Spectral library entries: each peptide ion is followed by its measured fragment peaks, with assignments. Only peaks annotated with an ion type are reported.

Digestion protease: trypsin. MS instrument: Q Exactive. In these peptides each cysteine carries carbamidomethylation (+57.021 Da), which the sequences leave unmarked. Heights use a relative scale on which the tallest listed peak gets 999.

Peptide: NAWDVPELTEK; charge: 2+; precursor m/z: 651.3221
[129.103]=38 y1-H2O
[147.113]=53 y1
[158.093]=694 a2
[159.092]=684 immonium W
[186.088]=448 b2
[227.104]=74 internal-PE
[230.130]=30 internal-AW-CO
[258.125]=44 internal-AW
[276.157]=34 y2
[302.115]=182 internal-WD
[340.188]=86 internal-PEL
[355.140]=64 b3-NH3
[372.168]=280 b3
[373.149]=71 internal-AWD
[377.205]=141 y3
[401.183]=39 internal-WDV
[470.168]=62 b4-NH3
[487.196]=117 b4
[490.289]=120 y4
[550.272]=119 y9-NH3++
[570.280]=69 internal-PELTE
[586.266]=25 b5
[619.334]=32 y5
[698.374]=61 y6-H2O
[716.386]=999 y6
[797.447]=22 y7-H2O
[815.455]=300 y7
[912.476]=26 y8-H2O
[930.482]=544 y8
[1099.539]=20 y9-NH3
[1116.563]=350 y9
Estimated confidence: almost certain, 99%

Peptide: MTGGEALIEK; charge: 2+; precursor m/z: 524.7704
[74.061]=93 immonium T
[84.082]=50 immonium K-NH3
[86.097]=128 immonium L/I
[104.053]=999 immonium M
[129.103]=84 y1-H2O
[130.087]=51 y1-NH3
[147.113]=170 y1
[205.101]=530 a2
[215.085]=25 b2-H2O
[216.099]=60 internal-TGG
[233.096]=223 b2
[258.146]=63 y2-H2O
[276.157]=122 y2
[315.132]=80 internal-GGEA
[389.241]=174 y3
[502.323]=77 y4
[573.361]=93 y5
[702.406]=26 y6
[759.432]=82 y7
[816.450]=500 y8
[917.497]=283 y9
Estimated confidence: almost certain, 99%

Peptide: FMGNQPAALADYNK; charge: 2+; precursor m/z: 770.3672
[120.081]=233 immonium F
[129.103]=138 y1-H2O
[136.076]=31 immonium Y
[147.114]=69 y1
[172.073]=91 internal-GN
[240.136]=72 internal-PAA
[243.110]=80 internal-NQ
[244.132]=27 y2-NH3
[251.123]=568 a2
[261.157]=115 y2
[279.118]=222 b2
[300.131]=118 internal-GNQ
[303.115]=74 internal-MGN
[336.140]=54 b3
[353.219]=34 internal-PAAL
[422.187]=76 a4
[424.217]=125 y3
[431.173]=73 internal-MGNQ
[450.184]=117 b4
[481.755]=20 y9++
[536.770]=34 y10-H2O++
[539.255]=155 y4
[561.218]=80 b5-NH3
[578.240]=132 b5
[610.286]=228 y5
[723.371]=225 y6
[794.404]=142 y7
[817.376]=23 b8
[865.436]=76 y8
[945.476]=59 y9-NH3
[962.497]=999 y9
[1073.523]=79 y10-NH3
[1261.623]=152 y12
Estimated confidence: almost certain, 99%